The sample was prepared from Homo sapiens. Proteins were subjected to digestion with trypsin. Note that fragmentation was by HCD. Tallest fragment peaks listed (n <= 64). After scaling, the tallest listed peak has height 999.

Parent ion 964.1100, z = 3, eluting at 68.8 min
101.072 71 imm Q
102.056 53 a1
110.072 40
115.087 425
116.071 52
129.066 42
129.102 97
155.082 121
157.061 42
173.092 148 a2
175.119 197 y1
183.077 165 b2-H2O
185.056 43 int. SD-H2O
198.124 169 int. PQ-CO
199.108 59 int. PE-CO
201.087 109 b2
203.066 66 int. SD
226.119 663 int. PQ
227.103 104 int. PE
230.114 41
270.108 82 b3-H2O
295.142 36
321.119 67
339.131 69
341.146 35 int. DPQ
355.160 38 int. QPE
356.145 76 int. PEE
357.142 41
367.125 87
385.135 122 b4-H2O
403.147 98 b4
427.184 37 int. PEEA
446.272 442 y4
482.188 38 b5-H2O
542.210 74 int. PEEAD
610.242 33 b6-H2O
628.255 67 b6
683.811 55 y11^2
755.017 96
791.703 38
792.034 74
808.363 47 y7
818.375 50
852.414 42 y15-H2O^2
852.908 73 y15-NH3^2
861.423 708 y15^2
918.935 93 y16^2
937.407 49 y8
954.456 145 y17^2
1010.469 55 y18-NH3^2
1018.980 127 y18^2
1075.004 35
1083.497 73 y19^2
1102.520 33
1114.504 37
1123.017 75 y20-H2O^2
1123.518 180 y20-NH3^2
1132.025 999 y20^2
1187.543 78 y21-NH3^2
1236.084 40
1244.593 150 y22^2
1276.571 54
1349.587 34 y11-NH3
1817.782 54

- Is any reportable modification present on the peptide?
  Yes, report carbamidomethylation on C21.

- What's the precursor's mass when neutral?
  Evaluating 3 × (m/z − 1.00728) gives 2889.308 Da.

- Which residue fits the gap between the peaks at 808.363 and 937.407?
  The two peaks differ by 129.044; this matches glutamate (E), residue mass 129.043.

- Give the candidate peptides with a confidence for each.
  1. EASDPQPEEADGGLKSWRESC(cam)DSALR [very likely]

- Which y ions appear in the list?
  y1, y4, y7, y8, y11, y15, y16, y17, y18, y19, y20 and y22.

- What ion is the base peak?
  m/z 1132.025 is labelled y20^2, which refers to the last 20 residues (PEEADGGLKSWRESCDSALR), charge 2+.

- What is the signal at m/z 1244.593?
  m/z 1244.593: y22^2, the last 22 residues (PQPEEADGGLKSWRESCDSALR), charge 2+.

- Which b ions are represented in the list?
  b2, b4 and b6.